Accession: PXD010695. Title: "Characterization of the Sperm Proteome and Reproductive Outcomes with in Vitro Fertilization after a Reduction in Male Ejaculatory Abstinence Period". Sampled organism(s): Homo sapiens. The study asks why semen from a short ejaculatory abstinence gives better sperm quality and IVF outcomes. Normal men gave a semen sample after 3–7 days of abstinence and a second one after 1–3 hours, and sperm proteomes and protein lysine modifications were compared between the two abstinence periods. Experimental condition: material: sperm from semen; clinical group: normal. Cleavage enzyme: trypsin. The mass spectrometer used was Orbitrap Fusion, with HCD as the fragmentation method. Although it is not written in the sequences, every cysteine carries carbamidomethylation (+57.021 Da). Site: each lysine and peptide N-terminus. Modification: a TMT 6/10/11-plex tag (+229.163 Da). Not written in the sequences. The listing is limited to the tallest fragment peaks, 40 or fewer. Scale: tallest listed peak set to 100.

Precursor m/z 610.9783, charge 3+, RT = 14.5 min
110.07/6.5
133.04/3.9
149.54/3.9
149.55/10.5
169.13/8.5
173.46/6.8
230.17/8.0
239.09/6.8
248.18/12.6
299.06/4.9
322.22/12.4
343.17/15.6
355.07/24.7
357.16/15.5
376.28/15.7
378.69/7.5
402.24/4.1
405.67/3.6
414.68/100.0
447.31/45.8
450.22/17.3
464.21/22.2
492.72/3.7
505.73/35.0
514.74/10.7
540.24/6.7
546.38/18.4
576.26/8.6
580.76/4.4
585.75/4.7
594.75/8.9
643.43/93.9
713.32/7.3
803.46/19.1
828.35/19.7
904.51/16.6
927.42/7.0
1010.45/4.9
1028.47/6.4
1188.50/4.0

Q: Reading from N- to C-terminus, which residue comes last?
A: Residue: lysine (K).

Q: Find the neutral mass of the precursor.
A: Mass (neutral) 1829.913 Da, computed as (m/z − 1.00728) × 3.

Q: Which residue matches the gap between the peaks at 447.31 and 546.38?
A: Spacing 99.07 -> valine (V), residue mass 99.07.

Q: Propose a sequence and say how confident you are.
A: ECGHDVTCPVAK (99%)

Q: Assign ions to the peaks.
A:
376.28: y1
447.31: y2
546.38: y3
643.43: y4
322.22: y4^2
803.46: y5
402.24: y5^2
904.51: y6
576.26: b3
713.32: b4
357.16: b4^2
828.35: b5
414.68: b5^2
927.42: b6
464.21: b6^2
1028.47: b7
514.74: b7^2
1188.50: b8
594.75: b8^2
405.67: b5-18^2
1010.45: b7-18
505.73: b7-18^2
585.75: b8-18^2
110.07: imm(H)
133.04: imm(C(cam))
230.17: cleaved tag